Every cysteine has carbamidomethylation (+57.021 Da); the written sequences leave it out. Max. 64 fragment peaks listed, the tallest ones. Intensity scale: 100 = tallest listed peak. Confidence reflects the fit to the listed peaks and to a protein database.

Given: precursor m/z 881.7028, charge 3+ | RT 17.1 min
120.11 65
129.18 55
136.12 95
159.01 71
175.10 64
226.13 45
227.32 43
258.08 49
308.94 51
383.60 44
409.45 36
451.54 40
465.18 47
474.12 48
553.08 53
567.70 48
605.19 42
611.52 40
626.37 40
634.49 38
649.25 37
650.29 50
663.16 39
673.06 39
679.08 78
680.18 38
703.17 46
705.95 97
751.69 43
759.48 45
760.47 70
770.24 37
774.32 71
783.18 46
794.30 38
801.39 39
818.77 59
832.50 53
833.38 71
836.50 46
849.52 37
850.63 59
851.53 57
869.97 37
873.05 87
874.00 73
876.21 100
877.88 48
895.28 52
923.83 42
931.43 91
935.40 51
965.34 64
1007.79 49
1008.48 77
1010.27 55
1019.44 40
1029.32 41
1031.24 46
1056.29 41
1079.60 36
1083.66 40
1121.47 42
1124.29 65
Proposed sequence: NGAGLHTASSCYWNNDTDGSCTVR
Certainty: highly likely
Other possibilities: none in contention
Mods: only the fixed ones
Monoisotopic mass: 2642.0874 Da
Error: -0.3 ppm
Backbone bonds with an ion: 7 of 23
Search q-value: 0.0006
Taxon: Drosophila melanogaster
Order not fixed by the main ion series: N1-C11, Y12-W13, T17-D18, G19-V23
Peak labels: {"159.01": "W immonium", "175.10": "y1", "679.08": "y6", "680.18": "y6 iso1", "703.17": "b13++", "760.47": "b14++", "794.30": "y7 or y13++", "895.28": "y8", "1010.27": "y9", "1056.29": "b11", "1124.29": "y10"}

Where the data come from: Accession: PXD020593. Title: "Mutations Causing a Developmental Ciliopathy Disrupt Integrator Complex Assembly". Species listed for the study: Drosophila melanogaster and Homo sapiens. Conditions of this sample: strain: S2. The proteins had been digested by trypsin. Instrument of acquisition: Orbitrap Fusion. Fragment tolerance: 0.5 m/z.